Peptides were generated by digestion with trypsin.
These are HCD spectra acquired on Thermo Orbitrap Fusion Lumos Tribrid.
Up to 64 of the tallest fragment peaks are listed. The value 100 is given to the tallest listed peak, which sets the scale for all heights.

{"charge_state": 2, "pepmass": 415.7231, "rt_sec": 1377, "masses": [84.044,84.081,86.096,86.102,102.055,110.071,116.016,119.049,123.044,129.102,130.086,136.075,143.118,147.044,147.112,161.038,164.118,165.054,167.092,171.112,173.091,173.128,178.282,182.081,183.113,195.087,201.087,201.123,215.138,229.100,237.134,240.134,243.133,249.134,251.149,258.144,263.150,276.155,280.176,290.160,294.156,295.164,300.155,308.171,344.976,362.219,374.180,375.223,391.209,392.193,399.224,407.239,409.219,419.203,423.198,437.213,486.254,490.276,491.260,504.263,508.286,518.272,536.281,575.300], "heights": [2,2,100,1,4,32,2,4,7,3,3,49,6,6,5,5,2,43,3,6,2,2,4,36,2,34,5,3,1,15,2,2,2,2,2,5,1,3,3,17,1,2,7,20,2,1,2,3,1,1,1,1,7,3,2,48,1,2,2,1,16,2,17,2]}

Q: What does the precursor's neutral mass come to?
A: Computed: 829.432 Da. Method: (m/z − 1.00728) × 2.

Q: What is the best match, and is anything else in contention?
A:
1) HGLEVIY: 0.95

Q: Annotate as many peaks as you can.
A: 84.044 (Imm-E-18), 86.096 (Imm-L/I), 102.055 (Imm-E), 110.071 (Imm-H), 136.075 (Imm-Y), 143.118 (GL-28 internal), 167.092 (a2), 171.112 (GL internal), 182.081 (y1), 195.087 (b2), 215.138 (LE-28 internal), 243.133 (LE internal), 280.176 (a3), 290.160 (b3-18), 295.164 (y2), 300.155 (GLE internal), 308.171 (b3), 399.224 (GLEV internal), 409.219 (a4), 419.203 (b4-18), 437.213 (b4), 508.286 (a5), 518.272 (b5-18), 536.281 (b5)